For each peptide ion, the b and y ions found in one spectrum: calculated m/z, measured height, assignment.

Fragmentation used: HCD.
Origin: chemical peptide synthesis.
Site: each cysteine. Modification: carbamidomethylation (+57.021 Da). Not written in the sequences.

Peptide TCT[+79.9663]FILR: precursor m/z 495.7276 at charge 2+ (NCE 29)
175.119 = 330 "y1"
262.086 = 589 "b2"
274.681 = 190 "y4++"
288.203 = 519 "y2"
401.287 = 689 "y3"
443.100 = 100 "b3"
445.204 = 340 "y6++"
548.355 = 999 "y4"
590.168 = 20 "b4"
703.252 = 20 "b5"
729.370 = 140 "y5"
889.400 = 100 "y6"

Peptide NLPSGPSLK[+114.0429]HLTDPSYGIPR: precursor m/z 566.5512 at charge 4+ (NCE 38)
175.119 = 100 "y1"
228.134 = 150 "b2"
272.172 = 290 "y2"
303.174 = 30 "y5++"
325.187 = 20 "b3"
385.256 = 50 "y3"
395.216 = 70 "y7++"
442.277 = 569 "y4"
605.341 = 370 "y5"
628.325 = 20 "y11++"
679.357 = 20 "y18+++"
692.373 = 180 "y6"
749.394 = 50 "y12++"
789.425 = 999 "y7"
897.979 = 30 "y15++"
904.452 = 100 "y8"
926.489 = 60 "y16++"
970.005 = 80 "y17++"
1005.500 = 160 "y9"
1118.584 = 100 "y10"
1255.643 = 120 "y11"
1497.781 = 20 "y12"

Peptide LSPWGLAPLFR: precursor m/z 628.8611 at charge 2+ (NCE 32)
175.119 = 40 "y1"
201.123 = 30 "b2"
480.277 = 30 "y8++"
528.803 = 460 "y9++"
532.324 = 290 "y4"
541.277 = 20 "b5"
572.319 = 30 "y10++"
603.361 = 310 "y5"
716.445 = 130 "y6"
773.467 = 999 "y7"
959.546 = 360 "y8"
1056.599 = 120 "y9"
1143.631 = 10 "y10"

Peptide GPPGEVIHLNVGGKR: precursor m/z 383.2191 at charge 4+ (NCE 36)
155.081 = 629 "b2"
175.119 = 569 "y1"
303.214 = 40 "y2"
360.235 = 80 "y3"
372.230 = 30 "y7++"
417.257 = 460 "y4"
440.759 = 430 "y8++"
497.301 = 80 "y9++"
516.325 = 330 "y5"
630.368 = 999 "y6"
639.867 = 90 "y12++"
743.452 = 929 "y7"
880.511 = 609 "y8"
993.595 = 140 "y9"
1092.664 = 30 "y10"